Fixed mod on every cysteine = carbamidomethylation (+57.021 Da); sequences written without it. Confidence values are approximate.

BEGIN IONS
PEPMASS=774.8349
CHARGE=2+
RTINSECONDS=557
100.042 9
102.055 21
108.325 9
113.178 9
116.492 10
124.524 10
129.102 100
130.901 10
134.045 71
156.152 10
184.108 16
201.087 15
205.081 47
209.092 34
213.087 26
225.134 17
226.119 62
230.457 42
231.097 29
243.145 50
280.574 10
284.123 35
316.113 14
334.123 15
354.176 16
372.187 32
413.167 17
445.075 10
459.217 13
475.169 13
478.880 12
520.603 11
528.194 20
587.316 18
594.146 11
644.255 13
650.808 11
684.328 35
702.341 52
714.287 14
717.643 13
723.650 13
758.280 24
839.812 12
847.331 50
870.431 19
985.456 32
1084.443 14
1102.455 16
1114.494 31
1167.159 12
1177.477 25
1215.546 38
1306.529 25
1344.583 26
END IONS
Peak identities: 134.045 y1 +D; 205.081 y2 +A; 334.123 y3 +E; 847.331 y8; 1177.477 y11 +SKD; 1306.529 y12 +E; 243.145 b2 +NK; 372.187 b3 +E; 459.217 b4 +S; 587.316 b5 +K; 702.341 b6 +D; 870.431 b8 +PA; 985.456 b9 +D; 1114.494 b10 +E; 1215.546 b11 +T; 1344.583 b12 +E; 316.113 y3-H2O; 225.134 b2-H2O; 226.119 b2-NH3; 354.176 b3-H2O; 684.328 b6-H2O; 201.087 internal-EA; 213.087 internal-DP; 231.097 internal-ET; 284.123 internal-DPA; 413.167 internal-PADE; 475.169 internal-DETE; 102.055 immonium E
Peptide call: NKESKDPADETEAD
ID confidence: 0.99
Modifications: none | Chemical formula: C61H97N17O30 | Error: -2.2 ppm | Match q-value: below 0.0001 | Source protein: Stathmin (STMN1, P16949) | Location: 136-149 | Organism: Homo sapiens | Measured neutral mass: 1547.655 Da | Stretches of unproven order: N1-K2, P7-A8

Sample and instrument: Biological source: Homo sapiens. Recorded for this sample: strain: HEK293T; material: cells, streptavidin pull-down of biotinylated proteins; treatment: biotin; dose: 500 µM biotin; time: 3 h biotin labelling; medium: DMEM with 10% fetal bovine serum. Protease used: trypsin. Note that the data were acquired on LTQ Orbitrap Velos with HCD fragmentation.